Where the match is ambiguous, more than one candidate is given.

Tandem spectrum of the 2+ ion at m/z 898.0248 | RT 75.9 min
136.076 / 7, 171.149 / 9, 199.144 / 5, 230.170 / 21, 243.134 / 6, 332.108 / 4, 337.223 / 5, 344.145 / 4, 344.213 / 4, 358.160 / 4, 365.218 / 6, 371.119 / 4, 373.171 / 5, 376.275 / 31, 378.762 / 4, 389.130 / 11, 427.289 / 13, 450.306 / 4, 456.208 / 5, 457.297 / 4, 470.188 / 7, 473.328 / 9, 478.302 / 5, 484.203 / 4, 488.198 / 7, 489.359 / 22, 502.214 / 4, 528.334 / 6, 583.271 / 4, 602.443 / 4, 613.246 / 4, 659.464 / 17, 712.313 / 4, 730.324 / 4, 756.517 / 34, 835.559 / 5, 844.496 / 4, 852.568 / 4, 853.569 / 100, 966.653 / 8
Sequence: VVGTDDIELPPGILK(tmt) (almost certain, 99%)
Intensity explained: 72%
Cleavages seen: 8 of 14
Neutral mass: 1794.035 Da
Residues the ladder does not order: G3-E8
Identified fragments: 376.28 is y1, 489.36 is y2, 602.44 is y3, 659.46 is y4, 756.52 is y5, 853.57 is y6, 966.65 is y7, 199.14 is b2, 171.15 is a2, 243.13 is internal IE, 332.11 is internal TDD, 344.15 is internal DDI, 358.16 is internal DIE, 365.22 is internal LPPG, 373.17 is internal VGTD, 389.13 is internal GTDD, 478.30 is internal PPGIL, 230.17 is cleaved tag

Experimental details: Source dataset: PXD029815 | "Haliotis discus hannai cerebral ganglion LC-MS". The sample was sourced from Haliotis discus hannai. Ganglia lysed in urea/SDS buffer, trypsin digested, desalted, TMT 10-plex labelled, high-pH C18 fractionated into 10 fractions; EASY-nLC 1200 with Q Exactive HF-X, positive DDA, top-40 HCD. Experimental condition: run type: fraction series; material: cerebral ganglion; time of day: 00:00 (group D) and 12:00 (group L) mixed in TMT set. Digestion: trypsin. Method used for fragmentation: HCD.